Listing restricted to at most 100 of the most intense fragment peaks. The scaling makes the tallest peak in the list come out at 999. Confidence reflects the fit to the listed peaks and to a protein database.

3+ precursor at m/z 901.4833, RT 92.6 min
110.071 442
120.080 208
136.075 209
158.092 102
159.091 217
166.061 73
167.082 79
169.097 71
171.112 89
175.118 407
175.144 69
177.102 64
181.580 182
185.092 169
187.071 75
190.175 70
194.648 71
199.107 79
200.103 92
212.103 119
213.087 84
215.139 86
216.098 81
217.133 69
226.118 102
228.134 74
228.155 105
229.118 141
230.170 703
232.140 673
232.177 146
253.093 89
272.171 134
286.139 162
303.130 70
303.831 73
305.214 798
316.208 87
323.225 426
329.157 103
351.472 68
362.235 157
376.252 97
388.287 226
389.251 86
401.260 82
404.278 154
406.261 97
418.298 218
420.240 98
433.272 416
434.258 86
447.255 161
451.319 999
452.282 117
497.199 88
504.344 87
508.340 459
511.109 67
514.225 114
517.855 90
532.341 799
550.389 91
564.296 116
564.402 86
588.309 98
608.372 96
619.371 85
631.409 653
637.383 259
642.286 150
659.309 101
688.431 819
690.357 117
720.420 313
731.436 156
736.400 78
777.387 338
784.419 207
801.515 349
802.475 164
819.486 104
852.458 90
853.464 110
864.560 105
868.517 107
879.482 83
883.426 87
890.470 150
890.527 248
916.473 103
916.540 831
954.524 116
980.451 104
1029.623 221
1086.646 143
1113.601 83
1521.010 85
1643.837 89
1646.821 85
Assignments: {"451.319": "y1 +K[TMTpro]", "508.340": "y2 +G", "637.383": "y3 +E", "784.419": "y4 +M[Oxidation]", "954.524": "y6 +AV", "362.235": "b1 +[TMTpro]-G", "433.272": "b2 +A", "532.341": "b3 +V", "631.409": "b4 +V", "688.431": "b5 +G", "801.515": "b6 +I", "916.540": "b7 +D", "1029.623": "b8 +L", "1086.646": "b9 +G", "619.371": "y3-18", "720.420": "y4-64", "819.486": "y5-64", "890.527": "y6-64", "504.344": "a3", "286.139": "internal GID", "303.130": "internal TNS", "305.214": "cleaved tag"}
Shortlist:
1. [TMTpro]-GAVVGIDLGTTNSC[Carbamidomethyl]VAVM[Oxidation]EGK[TMTpro] 99%
Calculated mass: 2701.4276 Da
Error: +0.2 ppm
Explained intensity: 43%
Bond coverage: 14 of 20
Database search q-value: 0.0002
Measured neutral mass: 2701.428 Da
Residues the ladder does not order: T10-V15, A16-V17

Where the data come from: This one is from Mus musculus. The protease here was trypsin. Which instrument? Orbitrap Fusion Lumos.